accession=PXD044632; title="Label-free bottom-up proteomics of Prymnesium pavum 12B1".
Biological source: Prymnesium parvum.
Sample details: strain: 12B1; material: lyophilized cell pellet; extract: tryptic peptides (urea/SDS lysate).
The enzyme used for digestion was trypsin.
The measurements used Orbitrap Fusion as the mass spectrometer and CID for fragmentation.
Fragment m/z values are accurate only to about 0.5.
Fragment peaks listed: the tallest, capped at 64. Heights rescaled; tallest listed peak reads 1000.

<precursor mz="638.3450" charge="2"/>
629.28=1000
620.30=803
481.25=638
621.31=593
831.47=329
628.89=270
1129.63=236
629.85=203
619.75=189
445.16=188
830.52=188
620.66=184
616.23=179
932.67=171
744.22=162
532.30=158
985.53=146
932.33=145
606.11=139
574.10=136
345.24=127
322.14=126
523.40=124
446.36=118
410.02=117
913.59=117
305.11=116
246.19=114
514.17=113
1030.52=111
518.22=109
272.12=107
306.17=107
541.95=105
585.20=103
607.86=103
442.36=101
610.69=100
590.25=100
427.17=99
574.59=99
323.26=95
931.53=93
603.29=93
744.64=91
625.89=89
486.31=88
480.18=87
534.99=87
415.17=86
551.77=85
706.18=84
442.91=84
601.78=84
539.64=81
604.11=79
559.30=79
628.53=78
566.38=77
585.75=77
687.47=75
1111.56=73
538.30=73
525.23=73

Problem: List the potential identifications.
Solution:
  GSAQTSGQLTVVK 99%

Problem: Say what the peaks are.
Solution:
mz,ion
246.19,y2
345.24,y3
559.30,y5
687.47,y6
744.64,y7
831.47,y8
932.67,y9
566.38,y11 2+
445.16,b5
532.30,b6
830.52,b9
931.53,b10
1030.52,b11
1129.63,b12
427.17,b5-H2O
514.17,b6-H2O
913.59,b10-H2O
1111.56,b12-H2O
629.28,prec-H2O 2+